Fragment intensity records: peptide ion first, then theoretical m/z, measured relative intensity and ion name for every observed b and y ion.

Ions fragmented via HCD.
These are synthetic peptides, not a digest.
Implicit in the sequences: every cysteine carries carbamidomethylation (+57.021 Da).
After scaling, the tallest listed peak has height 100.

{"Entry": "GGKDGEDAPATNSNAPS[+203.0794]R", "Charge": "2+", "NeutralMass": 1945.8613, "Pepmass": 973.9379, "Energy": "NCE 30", "peaks": [[175.119, 5, "y1"], [243.145, 9, "b3"], [358.172, 24, "b4"], [415.194, 7, "b5"], [544.236, 27, "b6"], [562.283, 21, "y3"], [633.320, 7, "y4"], [659.263, 44, "b7"], [730.300, 58, "b8"], [747.363, 5, "y5"], [834.395, 9, "y6"], [898.390, 10, "b10"], [916.917, 6, "y16^2+"], [948.438, 8, "y7"], [999.438, 6, "b11"], [1049.486, 11, "y8"], [1113.481, 5, "b12"], [1120.523, 7, "y9"], [1217.576, 100, "y10"], [1288.613, 40, "y11"], [1385.593, 11, "b15"], [1403.640, 18, "y12"], [1589.704, 9, "y14"], [1704.731, 5, "y15"]]}

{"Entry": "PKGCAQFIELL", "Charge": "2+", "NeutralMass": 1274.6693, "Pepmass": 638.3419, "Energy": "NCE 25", "peaks": [[132.102, 12, "y1"], [226.155, 5, "b2"], [245.186, 44, "y2"], [374.229, 11, "y3"], [395.189, 5, "b7^2+"], [443.207, 6, "b4"], [451.731, 12, "b8^2+"], [487.313, 3, "y4"], [514.244, 7, "b5"], [516.253, 100, "b9^2+"], [572.795, 63, "b10^2+"], [634.381, 3, "y5"], [642.303, 18, "b6"], [762.440, 1, "y6"], [789.371, 18, "b7"], [902.455, 39, "b8"], [1031.498, 80, "b9"], [1144.582, 14, "b10"], [1178.624, 1, "y10"]]}

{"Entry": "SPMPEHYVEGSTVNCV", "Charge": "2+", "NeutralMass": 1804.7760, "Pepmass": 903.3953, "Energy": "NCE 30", "peaks": [[118.086, 3, "y1"], [185.092, 11, "b2"], [278.117, 100, "y2"], [316.133, 7, "b3"], [392.160, 59, "y3"], [491.228, 8, "y4"], [535.734, 6, "b9^2+"], [542.228, 4, "b5"], [607.761, 8, "b11^2+"], [658.285, 9, "b12^2+"], [679.287, 18, "b6"], [764.840, 6, "b14^2+"], [842.350, 29, "b7"], [844.856, 16, "b15^2+"], [941.419, 34, "b8"], [964.440, 6, "y9"], [1070.461, 30, "b9"], [1127.483, 21, "b10"], [1214.515, 24, "b11"], [1315.562, 19, "b12"], [1414.631, 31, "b13"], [1528.674, 21, "b14"]]}

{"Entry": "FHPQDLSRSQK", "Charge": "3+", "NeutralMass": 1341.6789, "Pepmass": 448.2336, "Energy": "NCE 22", "peaks": [[285.135, 30, "b2"], [359.714, 6, "y6^2+"], [529.783, 100, "y9^2+"], [598.313, 3, "y10^2+"], [598.794, 3, "b10^2+"], [625.273, 3, "b5"], [833.448, 2, "y7"]]}

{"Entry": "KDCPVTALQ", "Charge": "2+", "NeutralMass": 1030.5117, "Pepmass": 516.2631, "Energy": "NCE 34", "peaks": [[147.076, 100, "y1"], [244.129, 33, "b2"], [260.160, 19, "y2"], [351.168, 2, "b6^2+"], [404.160, 5, "b3"], [600.281, 5, "b5"], [701.329, 5, "b6"], [772.366, 19, "b7"], [885.450, 9, "b8"]]}

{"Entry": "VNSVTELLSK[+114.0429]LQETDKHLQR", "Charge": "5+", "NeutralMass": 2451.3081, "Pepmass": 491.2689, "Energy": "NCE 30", "peaks": [[175.119, 9, "y1"], [214.119, 23, "b2"], [277.164, 17, "y4^2+"], [301.151, 16, "b3"], [303.178, 10, "y2"], [341.211, 23, "y5^2+"], [398.725, 6, "y6^2+"], [400.219, 4, "b4"], [416.262, 16, "y3"], [423.230, 2, "y10^3+"], [449.249, 19, "y7^2+"], [501.267, 4, "b5"], [503.943, 15, "y11^3+"], [513.770, 29, "y8^2+"], [532.953, 99, "y12^3+"], [553.320, 31, "y4"], [570.648, 78, "y13^3+"], [577.799, 33, "y9^2+"], [608.343, 28, "y14^3+"], [630.309, 15, "b6"], [634.341, 83, "y10^2+"], [651.357, 8, "y15^3+"], [679.692, 4, "b17^3+"], [681.415, 11, "y5"], [685.039, 20, "y16^3+"], [718.062, 2, "y17^3+"], [743.393, 6, "b7"], [755.410, 29, "y11^2+"], [796.442, 6, "y6"], [798.926, 100, "y12^2+"], [855.468, 37, "y13^2+"], [856.477, 13, "b8"], [897.490, 7, "y7"], [912.010, 20, "y14^2+"], [976.532, 6, "y15^2+"], [1026.533, 7, "y8"], [1027.055, 2, "y16^2+"], [1154.591, 4, "y9"], [1267.675, 2, "y10"]]}